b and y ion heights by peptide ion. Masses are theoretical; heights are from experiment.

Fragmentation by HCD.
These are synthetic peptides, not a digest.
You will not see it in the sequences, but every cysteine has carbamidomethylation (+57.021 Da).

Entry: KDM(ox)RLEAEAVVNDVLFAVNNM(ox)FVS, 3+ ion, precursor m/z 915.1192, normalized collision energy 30
106.050 (22) = y1; 205.118 (189) = y2; 244.129 (55) = b2; 352.187 (44) = y3; 430.718 (33) = b7^2+; 495.240 (122) = b8^2+; 530.758 (511) = b9^2+; 580.292 (999) = b10^2+
613.265 (44) = y5; 629.827 (466) = b11^2+; 660.350 (55) = b5; 686.848 (144) = b12^2+; 727.308 (55) = y6; 744.362 (943) = b13^2+; 789.392 (111) = b6; 793.896 (766) = b14^2+
850.438 (866) = b15^2+; 860.429 (67) = b7; 923.972 (466) = b16^2+; 959.491 (555) = b17^2+; 1009.025 (389) = b18^2+; 1060.509 (122) = b9; 1066.046 (189) = b19^2+; 1123.068 (255) = b20^2+
1159.578 (144) = b10; 1196.585 (266) = b21^2+; 1256.634 (55) = y11; 1270.120 (100) = b22^2+

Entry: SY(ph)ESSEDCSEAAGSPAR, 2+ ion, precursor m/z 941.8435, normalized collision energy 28
175.119 (80) = y1; 331.069 (709) = b2; 343.209 (839) = y3; 430.241 (290) = y4; 460.112 (909) = b3; 487.262 (939) = y5; 547.144 (320) = b4; 558.299 (759) = y6
629.337 (719) = y7; 758.379 (330) = y8; 776.813 (70) = y15^2+; 845.411 (519) = y9; 878.245 (70) = b7; 1005.442 (490) = y10; 1120.469 (999) = y11; 1249.511 (559) = y12
1325.388 (60) = b11; 1336.543 (619) = y13; 1423.575 (659) = y14; 1552.618 (290) = y15

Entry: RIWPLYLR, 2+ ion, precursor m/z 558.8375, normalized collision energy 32
175.119 (999) = y1; 270.192 (90) = b2; 288.203 (90) = y2; 456.272 (130) = b3; 661.403 (440) = y5; 666.409 (400) = b5; 829.472 (490) = b6; 847.482 (390) = y6
942.556 (330) = b7; 960.567 (490) = y7

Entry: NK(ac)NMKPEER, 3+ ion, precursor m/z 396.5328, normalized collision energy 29
175.119 (150) = y1; 265.632 (180) = y4^2+; 285.156 (210) = b2; 304.162 (280) = y2; 329.680 (90) = y5^2+; 395.200 (30) = y6^2+; 399.199 (70) = b3; 433.204 (110) = y3
452.221 (140) = y7^2+; 530.257 (999) = y4; 537.274 (150) = y8^2+; 658.352 (130) = y5; 789.392 (50) = y6

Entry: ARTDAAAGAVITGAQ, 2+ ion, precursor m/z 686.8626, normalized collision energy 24
147.076 (999) = y1; 218.114 (330) = y2; 228.146 (10) = b2; 275.135 (390) = y3; 376.183 (909) = y4; 393.199 (80) = b9^2+; 442.733 (270) = b10^2+; 444.220 (30) = b4
489.267 (400) = y5; 499.275 (210) = b11^2+; 515.257 (40) = b5; 549.799 (190) = b12^2+; 578.309 (170) = b13^2+; 586.294 (110) = b6; 588.335 (110) = y6; 613.828 (170) = b14^2+
657.331 (130) = b7; 659.372 (10) = y7; 714.353 (40) = b8; 716.394 (40) = y8; 785.390 (250) = b9; 787.431 (40) = y9; 858.468 (10) = y10; 884.458 (519) = b10
997.543 (679) = b11; 1098.590 (340) = b12; 1155.612 (170) = b13; 1226.649 (420) = b14

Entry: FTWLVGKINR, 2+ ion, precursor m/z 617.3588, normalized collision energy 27
175.119 (60) = y1; 249.123 (150) = b2; 289.162 (60) = y2; 343.719 (30) = y6^2+; 400.261 (40) = y7^2+; 402.246 (100) = y3; 435.203 (270) = b3; 473.281 (10) = b8^2+
493.301 (719) = y8^2+; 530.341 (100) = y4; 543.825 (360) = y9^2+; 548.287 (210) = b4; 587.362 (999) = y5; 647.355 (60) = b5; 686.431 (879) = y6; 704.377 (10) = b6
799.515 (470) = y7; 945.556 (20) = b8; 985.594 (330) = y8; 1059.599 (20) = b9; 1086.642 (30) = y9

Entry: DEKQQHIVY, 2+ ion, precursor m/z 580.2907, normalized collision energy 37
182.081 (280) = y1; 245.077 (120) = b2; 281.150 (230) = y2; 373.172 (40) = b3; 383.678 (589) = b6^2+; 440.220 (110) = b7^2+; 501.230 (80) = b4; 531.293 (60) = y4
629.289 (220) = b5; 766.348 (999) = b6; 879.432 (130) = b7; 915.505 (40) = y7

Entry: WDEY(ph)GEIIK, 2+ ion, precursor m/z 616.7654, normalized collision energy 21
147.113 (400) = y1; 260.197 (280) = y2; 302.114 (410) = b2; 373.281 (80) = y3; 431.156 (70) = b3; 466.212 (150) = y7^2+; 559.345 (280) = y5; 674.186 (80) = b4
802.375 (330) = y6; 931.417 (999) = y7; 973.334 (80) = b7; 1046.444 (799) = y8; 1086.418 (80) = b8